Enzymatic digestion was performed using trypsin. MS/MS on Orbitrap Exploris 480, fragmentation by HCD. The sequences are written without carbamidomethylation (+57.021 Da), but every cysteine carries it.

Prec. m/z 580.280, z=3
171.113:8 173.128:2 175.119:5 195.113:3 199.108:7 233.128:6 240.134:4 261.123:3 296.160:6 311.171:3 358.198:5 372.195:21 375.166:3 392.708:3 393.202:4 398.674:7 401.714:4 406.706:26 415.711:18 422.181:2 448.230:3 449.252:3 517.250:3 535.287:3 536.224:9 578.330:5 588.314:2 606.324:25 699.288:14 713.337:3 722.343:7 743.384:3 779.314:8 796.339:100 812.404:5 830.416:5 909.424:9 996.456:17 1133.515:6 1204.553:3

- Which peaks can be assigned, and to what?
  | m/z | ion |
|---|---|
| 175.119 | y1 +R |
| 422.181 | y3 +SC |
| 536.224 | y4 +N |
| 699.288 | y5 +Y |
| 796.339 | y6 +P |
| 398.674 | y6 2+ |
| 909.424 | y7 +I |
| 996.456 | y8 +S |
| 1133.515 | y9 +H |
| 1204.553 | y10 +A |
| 722.343 | y13 2+ +PAA |
| 195.113 | b2 +PP |
| 296.160 | b3 +T |
| 535.287 | b6 +PAA |
| 606.324 | b7 +A |
| 743.384 | b8 +H |
| 372.195 | b8 2+ |
| 830.416 | b9 +S |
| 415.711 | b9 2+ |
| 779.314 | y6-NH3 |
| 713.337 | y13-H2O 2+ |
| 588.314 | b7-H2O |
| 812.404 | b9-H2O |
| 406.706 | b9-H2O 2+ |
| 578.330 | a7 |
| 171.113 | PT-CO internal |
| 199.108 | PT internal |
| 233.128 | PY-CO internal |
| 240.134 | PAA internal |
| 261.123 | PY internal |
| 311.171 | PAAA internal |
| 375.166 | PYN internal |
| 448.230 | PAAAH internal |

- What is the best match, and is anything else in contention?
  PPTPAAAHSIPYNSCR (prob. 99%)

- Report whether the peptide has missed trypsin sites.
  No site was missed.

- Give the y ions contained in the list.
  y1, y3, y4, y5, y6, y7, y8, y9, y10 and y13.